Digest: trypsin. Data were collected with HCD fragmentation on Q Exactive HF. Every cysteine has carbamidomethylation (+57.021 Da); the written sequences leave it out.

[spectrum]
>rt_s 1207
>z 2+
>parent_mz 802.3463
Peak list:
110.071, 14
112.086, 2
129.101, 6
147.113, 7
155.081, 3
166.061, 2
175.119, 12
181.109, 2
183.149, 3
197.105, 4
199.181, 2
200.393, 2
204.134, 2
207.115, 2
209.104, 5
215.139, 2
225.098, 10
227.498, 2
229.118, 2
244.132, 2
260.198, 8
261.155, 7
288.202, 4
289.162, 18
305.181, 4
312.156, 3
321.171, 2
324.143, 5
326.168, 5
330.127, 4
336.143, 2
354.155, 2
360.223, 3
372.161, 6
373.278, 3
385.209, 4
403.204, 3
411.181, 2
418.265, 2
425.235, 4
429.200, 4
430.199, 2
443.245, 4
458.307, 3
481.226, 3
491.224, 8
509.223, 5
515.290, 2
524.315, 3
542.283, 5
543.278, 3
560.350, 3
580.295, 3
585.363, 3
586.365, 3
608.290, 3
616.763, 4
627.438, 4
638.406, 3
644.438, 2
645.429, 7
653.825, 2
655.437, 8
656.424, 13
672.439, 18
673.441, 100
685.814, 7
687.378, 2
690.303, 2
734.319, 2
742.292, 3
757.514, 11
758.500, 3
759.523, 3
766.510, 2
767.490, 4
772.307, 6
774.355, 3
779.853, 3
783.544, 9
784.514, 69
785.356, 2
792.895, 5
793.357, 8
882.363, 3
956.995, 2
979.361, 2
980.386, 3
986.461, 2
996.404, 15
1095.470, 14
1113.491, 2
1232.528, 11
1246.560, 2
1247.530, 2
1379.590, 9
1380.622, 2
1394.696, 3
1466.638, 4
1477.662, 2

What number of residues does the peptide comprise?
Its length is 13 residues.

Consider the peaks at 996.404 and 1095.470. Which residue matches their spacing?
Observed difference: 99.066. Matching residue: valine (V). Residue mass: 99.068.

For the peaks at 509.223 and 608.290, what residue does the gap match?
The interval measures 99.067 and matches valine (V), residue mass 99.068.

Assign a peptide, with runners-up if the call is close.
HSFHVNFEDSDNR
Assignment confidence: almost certain

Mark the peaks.
- y2+, 289.16
- y8+, 996.40
- Imm-H, 110.07
- y9+, 1095.47
- y1+, 175.12
- y10+, 1232.53
- b2+, 225.10
- y11+, 1379.59
- precursor-H2O++, 793.36
- y4+, 491.22
- b3+, 372.16
- b4+, 509.22
- y12+, 1466.64
- a2+, 197.11
- y10++, 616.76
- b5+, 608.29
- y7+, 882.36
- a5+, 580.30
- y8-NH3+, 979.36
- b9+, 1113.49
- Imm-R-NH3, 112.09
- b3-H2O+, 354.16
- y11++, 690.30